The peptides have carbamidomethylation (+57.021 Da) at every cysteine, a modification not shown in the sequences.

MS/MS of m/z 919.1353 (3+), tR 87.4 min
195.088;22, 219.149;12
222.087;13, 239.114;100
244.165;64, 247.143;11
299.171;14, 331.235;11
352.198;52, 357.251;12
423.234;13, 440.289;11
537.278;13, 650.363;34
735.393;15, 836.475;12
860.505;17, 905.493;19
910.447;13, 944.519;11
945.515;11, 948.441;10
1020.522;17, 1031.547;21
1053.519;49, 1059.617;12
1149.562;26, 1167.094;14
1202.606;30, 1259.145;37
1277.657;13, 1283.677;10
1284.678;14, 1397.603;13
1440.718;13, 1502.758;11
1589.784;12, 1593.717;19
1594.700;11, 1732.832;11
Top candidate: THLANLPIYYEYKEDGITSTDAIK
Certainty: 0.99
PTMs: none
Explained intensity: 63%
Cleavages seen: 14 of 23
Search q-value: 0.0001
Neutral mass: 2754.384 Da
Order not fixed by the main ion series: T1-H2, P7-I8, Y10-E11, G16-I17, T18-D21, A22-K24
Annotated peaks: b2 at 239.114, internal-LAN at 299.171, y3 at 331.235, b3 at 352.198, b4 at 423.234, b5 at 537.278, b6 at 650.363, y7 at 735.393, b8 at 860.505, y9 at 905.493, y16++ at 948.441, y10 at 1020.522, y18++ at 1053.519, y11 at 1149.562, y20++ at 1167.094, y21++ at 1202.606, y22++ at 1259.145, y12 at 1277.657, y13 at 1440.718, b13-NH3 at 1589.784, y15 at 1732.832

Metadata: enzyme=trypsin.